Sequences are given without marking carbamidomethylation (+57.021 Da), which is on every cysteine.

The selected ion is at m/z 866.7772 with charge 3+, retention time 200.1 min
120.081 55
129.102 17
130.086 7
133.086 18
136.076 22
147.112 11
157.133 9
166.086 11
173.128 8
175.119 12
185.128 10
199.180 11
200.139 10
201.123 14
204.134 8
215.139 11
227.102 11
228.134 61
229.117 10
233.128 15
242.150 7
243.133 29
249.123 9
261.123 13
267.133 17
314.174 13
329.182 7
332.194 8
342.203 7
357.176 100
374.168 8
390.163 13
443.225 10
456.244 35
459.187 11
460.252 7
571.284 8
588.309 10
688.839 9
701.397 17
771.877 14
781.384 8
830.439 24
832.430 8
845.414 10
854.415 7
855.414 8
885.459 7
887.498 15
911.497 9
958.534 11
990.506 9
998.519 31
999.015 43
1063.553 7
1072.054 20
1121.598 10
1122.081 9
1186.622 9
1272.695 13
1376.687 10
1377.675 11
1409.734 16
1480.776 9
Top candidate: [Carbamyl]-ALEVFPEFAAAHSNLASVLQQQGK, firm
Calculated mass: 2597.3238 Da
Protein match: UDP-N-acetylglucosamine--peptide N-acetylglucosaminyltransferase 110 kDa subunit (OGT, O15294)
Neutral mass: 2597.310 Da
Residues the ladder does not order: A1-L2, P6-E7, F8-A10, S13-L15, S17-V18
Peaks accounted for: 357.176 -> b3 | 228.134 -> b2 | 120.081 -> F immonium | 999.015 -> y19++ M+1 | 456.244 -> b4 | 998.519 -> y19++ | 243.133 -> LE internal | 1072.054 -> y20++ | 129.102 -> y1-H2O | 701.397 -> y6 | 1409.734 -> y13 | 887.498 -> y8 | 201.123 -> EV-CO internal | 1272.695 -> y12 | 147.112 -> y1 | 227.102 -> PE internal | 215.139 -> LE-CO internal | 958.534 -> y9 | 588.309 -> y5 | 200.139 -> a2 | 229.117 -> EV internal | 185.128 -> LA internal | 1121.598 -> y21++ | 443.225 -> y4-NH3 | 1480.776 -> y14 | 157.133 -> LA-CO internal | 374.168 -> FPE internal | 204.134 -> y2 | 332.194 -> y3 | 571.284 -> y5-NH3 | 342.203 -> LEV internal | 885.459 -> y17++ | 1063.553 -> y20-NH3++ | 130.086 -> y1-NH3 | 242.150 -> LQ internal | 460.252 -> y4 | 329.182 -> a3

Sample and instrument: In terms of species, the sample is from Homo sapiens. Recorded for this sample: run type: fraction series; strain: HEK293; material: cells; dose: 250 µg peptide; fraction: 03. The proteins had been digested by trypsin. Precursors were fragmented using HCD.